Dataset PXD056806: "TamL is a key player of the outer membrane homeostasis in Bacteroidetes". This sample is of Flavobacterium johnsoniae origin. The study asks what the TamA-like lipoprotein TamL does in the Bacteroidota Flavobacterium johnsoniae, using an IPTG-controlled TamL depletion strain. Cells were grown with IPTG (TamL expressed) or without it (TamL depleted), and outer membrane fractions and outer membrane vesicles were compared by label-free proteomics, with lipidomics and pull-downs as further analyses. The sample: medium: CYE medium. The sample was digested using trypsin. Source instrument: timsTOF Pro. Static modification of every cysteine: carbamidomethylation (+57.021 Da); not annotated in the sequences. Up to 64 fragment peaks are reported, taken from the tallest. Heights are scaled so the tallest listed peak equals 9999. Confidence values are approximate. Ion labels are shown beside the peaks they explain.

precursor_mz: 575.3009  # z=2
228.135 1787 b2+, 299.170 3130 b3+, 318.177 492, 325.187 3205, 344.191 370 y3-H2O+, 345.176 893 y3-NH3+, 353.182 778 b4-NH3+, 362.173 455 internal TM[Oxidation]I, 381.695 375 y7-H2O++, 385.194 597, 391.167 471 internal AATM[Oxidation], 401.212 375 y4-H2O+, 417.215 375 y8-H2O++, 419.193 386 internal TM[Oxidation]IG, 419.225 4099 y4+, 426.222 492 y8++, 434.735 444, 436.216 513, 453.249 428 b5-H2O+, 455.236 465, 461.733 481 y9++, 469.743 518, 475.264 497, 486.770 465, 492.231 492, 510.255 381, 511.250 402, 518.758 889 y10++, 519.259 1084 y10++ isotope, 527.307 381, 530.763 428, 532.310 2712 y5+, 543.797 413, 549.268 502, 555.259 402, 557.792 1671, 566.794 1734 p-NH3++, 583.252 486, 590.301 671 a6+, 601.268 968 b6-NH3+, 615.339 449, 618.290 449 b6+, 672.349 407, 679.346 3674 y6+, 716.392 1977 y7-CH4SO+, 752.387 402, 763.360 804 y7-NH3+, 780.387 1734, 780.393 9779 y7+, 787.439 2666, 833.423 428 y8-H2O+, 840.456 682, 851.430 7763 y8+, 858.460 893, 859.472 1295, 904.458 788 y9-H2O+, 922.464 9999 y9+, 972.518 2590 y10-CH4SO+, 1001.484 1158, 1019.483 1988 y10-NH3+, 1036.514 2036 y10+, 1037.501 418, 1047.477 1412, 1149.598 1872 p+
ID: INAATM[Oxidation]IGQSK
Chance of being right: 0.99
Mass error: +1.1 ppm
Explained intensity: 73%
Backbone bonds with an ion: 7 of 10
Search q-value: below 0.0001
Observed mass: 1148.587 Da